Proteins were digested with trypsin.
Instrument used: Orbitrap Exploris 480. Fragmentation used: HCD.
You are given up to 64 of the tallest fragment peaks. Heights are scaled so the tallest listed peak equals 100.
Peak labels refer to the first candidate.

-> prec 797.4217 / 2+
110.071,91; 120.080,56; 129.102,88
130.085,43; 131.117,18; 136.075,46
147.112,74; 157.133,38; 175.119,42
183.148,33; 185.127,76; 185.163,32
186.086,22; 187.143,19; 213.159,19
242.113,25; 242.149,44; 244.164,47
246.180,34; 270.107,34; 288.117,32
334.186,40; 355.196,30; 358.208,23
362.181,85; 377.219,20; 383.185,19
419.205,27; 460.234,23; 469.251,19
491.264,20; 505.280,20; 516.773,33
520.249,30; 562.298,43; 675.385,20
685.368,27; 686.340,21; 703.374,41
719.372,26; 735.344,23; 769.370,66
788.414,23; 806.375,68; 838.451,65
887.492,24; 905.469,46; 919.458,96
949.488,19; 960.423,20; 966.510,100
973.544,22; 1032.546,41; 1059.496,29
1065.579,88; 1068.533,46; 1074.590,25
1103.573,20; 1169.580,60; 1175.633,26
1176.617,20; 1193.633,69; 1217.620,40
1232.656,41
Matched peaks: 147.11 = y1 +K, 246.18 = y2 +V, 377.22 = y3 +M, 491.26 = y4 +N, 562.30 = y5 +A, 675.39 = y6 +I, 973.54 = y9 +NAL, 1074.59 = y10 +T, 1175.63 = y11 +T, 1232.66 = y12 +G, 685.37 = y13²⁺ +H, 362.18 = b3 +(-17.03)-QLH, 419.21 = b4 +G, 520.25 = b5 +T, 735.34 = b7 +TN, 806.38 = b8 +A, 919.46 = b9 +L, 460.23 = b9²⁺, 1032.55 = b10 +I, 516.77 = b10²⁺, 1103.57 = b11 +A, 1217.62 = b12 +N, 129.10 = y1-H2O, 130.09 = y1-NH3, 334.19 = a3, 788.41 = parent-H2O²⁺, 186.09 = int(NA), 110.07 = H immonium
Call: (-17.03)-QLHGTTNALIANMVK
Assignment confidence: 0.99
Modifications: cyclisation to pyroglutamate on the N-terminus | Calculated mass: 1592.8345 Da | Error: -3.5 ppm | Explained intensity: 45% | Bonds covered: 13 of 14 | Measured neutral mass: 1592.829 Da | Stretches of unproven order: Q1-L2
Probably mixed in: IALQTYSVDVFNPK, charge 2, m/z 797.92; its peaks: 185.13 = b2, 244.16 = y2, 358.21 = y3, 719.37 = y6, 905.47 = y8, 1068.53 = y9, 1169.58 = y10